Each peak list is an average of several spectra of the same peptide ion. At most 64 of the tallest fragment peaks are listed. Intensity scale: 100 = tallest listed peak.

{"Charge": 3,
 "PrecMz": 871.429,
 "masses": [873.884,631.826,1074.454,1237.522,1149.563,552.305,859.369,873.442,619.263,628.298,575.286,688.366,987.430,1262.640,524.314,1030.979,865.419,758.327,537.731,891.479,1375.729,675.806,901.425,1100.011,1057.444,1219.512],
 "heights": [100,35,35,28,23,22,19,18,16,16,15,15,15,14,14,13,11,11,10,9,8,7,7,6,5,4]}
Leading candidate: LTSLHPEIEELLYSQTEN[Deamidated]TEHK
Confidence: 0.85
Lower-ranked matches: LTSLHPEIEELLYSQ[Deamidated]TENTEHK 0.05
Localization is not certain.
Modifications: deamidation on N18
Monoisotopic mass: 2611.2653 Da
Explained intensity: 69%
Backbone bonds with an ion: 9 of 21
Taxon: Zea mays
Order not fixed by the main ion series: L1-H5, P6-I8, E17-K22
Fragment matches (top candidate): a5 524.314, y9++ 537.731, b5 552.305, b10++ 575.286, y10++ 619.263, b11++ 631.826, y11++ 675.806, b12++ 688.366, y6 758.327, y7 859.369, parent-H2O+++ 865.419, b8 891.479, y8 987.430, y17++ 1030.979, y9-NH3 1057.444, y9 1074.454, b10 1149.563, y10-H2O 1219.512, y10 1237.522, b11 1262.640, b12 1375.729

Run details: Sample species: Zea mays. Ion dissociation was performed by CID.